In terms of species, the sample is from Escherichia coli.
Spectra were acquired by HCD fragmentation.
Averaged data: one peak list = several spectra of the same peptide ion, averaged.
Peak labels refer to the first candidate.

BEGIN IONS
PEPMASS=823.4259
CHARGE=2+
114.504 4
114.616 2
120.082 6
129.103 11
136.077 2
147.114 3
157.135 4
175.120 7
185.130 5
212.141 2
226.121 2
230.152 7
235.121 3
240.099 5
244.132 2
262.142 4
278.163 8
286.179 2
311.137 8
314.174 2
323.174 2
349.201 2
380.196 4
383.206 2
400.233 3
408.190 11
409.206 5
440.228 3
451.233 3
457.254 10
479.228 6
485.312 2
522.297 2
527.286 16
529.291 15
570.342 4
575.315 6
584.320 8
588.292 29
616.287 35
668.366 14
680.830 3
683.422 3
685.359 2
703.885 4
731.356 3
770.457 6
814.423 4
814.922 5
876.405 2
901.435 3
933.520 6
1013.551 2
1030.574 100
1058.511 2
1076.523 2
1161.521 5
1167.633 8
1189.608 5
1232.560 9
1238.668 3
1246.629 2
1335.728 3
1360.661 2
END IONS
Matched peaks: 175.120 y1; 400.233 y3; 457.254 y4; 570.342 y5; 683.422 y6; 770.457 y7; 933.520 y8; 1030.574 y9; 1167.633 y10; 584.320 y10^2; 1238.668 y11; 1335.728 y12; 668.366 y12^2; 703.885 y13^2; 240.099 b2; 311.137 b3; 408.190 b4; 479.228 b5; 616.287 b6; 876.405 b8; 1076.523 b10; 1189.608 b11; 1246.629 b12; 383.206 y3-NH3; 440.228 y4-NH3; 1013.551 y9-NH3; 575.315 y10-H2O^2; 1058.511 b10-H2O; 380.196 a4; 451.233 a5; 588.292 a6; 814.423 p-H2O^2; 814.922 p-NH3^2; 226.121 int. PQ; 235.121 int. HP; 136.077 imm Y
Sequence: Q[-17.0265]QAPAHPYSLLGPQR (0.99)
PTMs: cyclisation to pyroglutamate on Q1; Explained intensity: 71%